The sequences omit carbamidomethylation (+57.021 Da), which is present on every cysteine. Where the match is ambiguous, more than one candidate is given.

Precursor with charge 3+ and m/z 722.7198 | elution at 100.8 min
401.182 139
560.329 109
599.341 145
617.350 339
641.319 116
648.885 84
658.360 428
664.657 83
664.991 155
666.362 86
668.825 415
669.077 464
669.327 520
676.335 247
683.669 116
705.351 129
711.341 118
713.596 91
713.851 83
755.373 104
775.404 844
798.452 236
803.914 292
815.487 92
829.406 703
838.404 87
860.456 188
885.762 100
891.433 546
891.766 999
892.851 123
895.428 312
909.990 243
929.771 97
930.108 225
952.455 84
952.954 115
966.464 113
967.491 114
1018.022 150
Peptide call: HVFSGPNEAIDLAVVGIVDTL
Estimated probability: 90%
Lower-ranked matches: none close
Chemical formula: C98H156N24O31
Monoisotopic mass: 2165.1368 Da
Error: +0.3 ppm
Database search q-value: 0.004
Observed mass: 2165.138 Da
Termini: one end was not made by the enzyme
Order not shown by the fragments: H1-A13, D19-T20
Annotation:
ion	m/z
y5	560.329
y6	617.350
y8	815.487
b13(2+)	676.335
b15(2+)	775.404
b16(2+)	803.914
b17(2+)	860.456
b18(2+)	909.990
b20(2+)	1018.022
y6-18	599.341

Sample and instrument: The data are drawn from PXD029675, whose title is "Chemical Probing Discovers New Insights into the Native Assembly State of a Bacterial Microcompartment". The sample under study is from Salmonella enterica subsp. enterica serovar Typhimurium str. LT2. Chemical probes were used to study the native assembly state of a bacterial microcompartment from Salmonella typhimurium LT2. Purified microcompartments were cross-linked with DSSO and analysed by cross-linking mass spectrometry to map protein-protein interactions among shell and cargo proteins. The runs are search results of one cross-linked sample acquired with different fragmentation strategies. Microcompartments cross-linked with DSSO (1 h, room temperature), quenched with DTT, S-Trap trypsin digestion; Orbitrap Fusion Lumos with ETD, MS2 or MS2-MS3 acquisition for cross-link identification. The sample: strain: LT2; treatment: DSSO cross-linker. The protease used was trypsin. Spectra from Orbitrap Fusion Lumos, fragmentation method CID.